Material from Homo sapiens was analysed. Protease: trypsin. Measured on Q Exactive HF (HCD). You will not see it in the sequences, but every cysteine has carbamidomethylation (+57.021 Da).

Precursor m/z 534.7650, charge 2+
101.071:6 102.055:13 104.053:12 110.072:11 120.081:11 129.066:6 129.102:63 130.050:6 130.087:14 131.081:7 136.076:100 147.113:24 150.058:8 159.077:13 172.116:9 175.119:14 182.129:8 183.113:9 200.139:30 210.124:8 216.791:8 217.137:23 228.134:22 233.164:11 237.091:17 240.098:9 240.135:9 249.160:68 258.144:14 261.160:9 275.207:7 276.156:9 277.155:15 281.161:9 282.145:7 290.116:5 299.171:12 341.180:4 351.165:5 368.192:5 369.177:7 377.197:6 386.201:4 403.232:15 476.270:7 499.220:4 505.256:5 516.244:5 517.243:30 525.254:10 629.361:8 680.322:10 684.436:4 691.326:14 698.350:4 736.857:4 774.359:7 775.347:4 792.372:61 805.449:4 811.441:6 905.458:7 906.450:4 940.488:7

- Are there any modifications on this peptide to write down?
  No modification to report.

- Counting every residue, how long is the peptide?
  Number of residues: 9.

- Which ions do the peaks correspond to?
  - 147.113: y(1)
- 276.156: y(2)
- 691.326: y(6)
- 792.372: y(7)
- 905.458: y(8)
- 277.155: b(2)
- 129.102: y(1)-H2O
- 130.087: y(1)-NH3
- 258.144: y(2)-H2O
- 774.359: y(7)-H2O
- 249.160: a(2)
- 101.071: imm(Q)
- 102.055: imm(E)
- 136.076: imm(Y)

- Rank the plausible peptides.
  1) YLTGEQTEK - 0.99